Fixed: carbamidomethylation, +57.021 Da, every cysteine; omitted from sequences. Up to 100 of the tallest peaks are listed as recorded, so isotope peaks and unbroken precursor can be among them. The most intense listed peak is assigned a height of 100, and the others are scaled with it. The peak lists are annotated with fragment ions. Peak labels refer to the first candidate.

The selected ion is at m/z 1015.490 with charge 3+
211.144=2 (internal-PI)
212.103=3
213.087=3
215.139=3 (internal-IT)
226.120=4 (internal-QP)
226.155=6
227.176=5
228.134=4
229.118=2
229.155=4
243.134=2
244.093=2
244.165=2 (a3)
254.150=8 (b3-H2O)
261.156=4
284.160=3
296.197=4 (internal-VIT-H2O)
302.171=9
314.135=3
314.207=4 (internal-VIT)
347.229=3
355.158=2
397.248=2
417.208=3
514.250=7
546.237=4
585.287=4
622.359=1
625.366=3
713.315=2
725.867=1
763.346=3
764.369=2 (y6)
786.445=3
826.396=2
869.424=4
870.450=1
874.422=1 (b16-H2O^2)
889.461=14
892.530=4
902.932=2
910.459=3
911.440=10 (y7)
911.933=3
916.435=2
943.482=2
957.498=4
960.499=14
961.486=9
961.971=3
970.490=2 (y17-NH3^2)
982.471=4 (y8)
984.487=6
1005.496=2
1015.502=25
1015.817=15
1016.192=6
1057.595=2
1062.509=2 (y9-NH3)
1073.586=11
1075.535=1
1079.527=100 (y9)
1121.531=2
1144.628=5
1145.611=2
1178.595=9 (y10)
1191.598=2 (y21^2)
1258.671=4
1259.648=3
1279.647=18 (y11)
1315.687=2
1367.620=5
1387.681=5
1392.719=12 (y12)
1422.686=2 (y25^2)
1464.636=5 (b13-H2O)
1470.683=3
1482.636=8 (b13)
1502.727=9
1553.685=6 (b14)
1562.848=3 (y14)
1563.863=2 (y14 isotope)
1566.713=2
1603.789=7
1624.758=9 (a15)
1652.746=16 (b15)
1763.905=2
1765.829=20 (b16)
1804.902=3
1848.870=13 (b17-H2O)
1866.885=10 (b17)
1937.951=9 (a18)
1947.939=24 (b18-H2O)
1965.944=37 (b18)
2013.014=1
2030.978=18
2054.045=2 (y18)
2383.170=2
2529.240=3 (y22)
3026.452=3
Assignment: SLAEDFAEQPIKDAVITVPAFFNQAER plus a calcium ion in place of two protons (+37.947 Da), site not determined (fairly confident)
Protein: Hypoxia up-regulated protein 1 (Hyou1, Q9JKR6) | Protein positions: 159-185 | Taxon: Mus musculus | Measured neutral mass: 3043.448 Da

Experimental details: Species: Mus musculus. Sample details: strain: NOD; material: pancreatic islets. The proteins underwent trypsin digestion. Mass spectrometer: timsTOF. Fragment m/z values are singly charged equivalents where a charge could be assigned, and as recorded otherwise.